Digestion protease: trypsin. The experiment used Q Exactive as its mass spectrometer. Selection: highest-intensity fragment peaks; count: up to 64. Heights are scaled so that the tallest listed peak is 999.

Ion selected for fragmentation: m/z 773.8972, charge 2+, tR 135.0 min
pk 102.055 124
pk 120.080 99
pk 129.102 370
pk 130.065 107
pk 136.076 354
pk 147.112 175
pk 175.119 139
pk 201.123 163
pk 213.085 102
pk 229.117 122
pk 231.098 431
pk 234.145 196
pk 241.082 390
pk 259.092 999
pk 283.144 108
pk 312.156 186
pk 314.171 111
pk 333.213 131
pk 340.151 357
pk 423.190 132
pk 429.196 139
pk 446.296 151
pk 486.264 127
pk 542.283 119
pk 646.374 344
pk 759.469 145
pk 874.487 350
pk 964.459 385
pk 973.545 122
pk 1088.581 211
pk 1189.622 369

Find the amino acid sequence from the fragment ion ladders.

The precursor's neutral mass is 1545.780 Da, given m/z 773.8972 and charge 2+.

y-ion series, C-terminus onward, starting at 19.018 (water plus a proton):
y1 147.112: +128.094 = K
y2 234.145: +87.033 = S
y3 333.213: +99.068 = V
y4 446.296: +113.083 = L/I
y6 646.374: +200.078 = maybe A + E; order not shown
y7 759.469: +113.095 = L/I
y8 874.487: +115.018 = D
y9 973.545: +99.058 = V
y10 1088.581: +115.036 = D
y11 1189.622: +101.041 = T
Beyond the last y ion, up to the whole peptide (MH+): 357.17 = a gap of unknown composition

Together the steps give <gap 357.17>TDVDL<gap 200.078>LVSK, with each open stretch written as its mass. L = Leu or Ile.

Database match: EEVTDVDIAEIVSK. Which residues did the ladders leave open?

EEV accounts for the 357.17 gap (calc. 357.154).
AE accounts for the 200.078 gap (calc. 200.080).
Total: 1545.777 Da calculated, 1545.780 Da from the precursor.

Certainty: 99%
Matched peaks: 102.055 is a1, 129.102 is y1-H2O, 147.112 is y1, 201.123 is internal VT, 229.117 is internal EV, 231.098 is a2, 234.145 is y2, 241.082 is b2-H2O, 259.092 is b2, 314.171 is internal IAE, 333.213 is y3, 340.151 is b3-H2O, 429.196 is internal DIAE, 446.296 is y4, 646.374 is y6, 759.469 is y7, 874.487 is y8, 973.545 is y9, 1088.581 is y10, 1189.622 is y11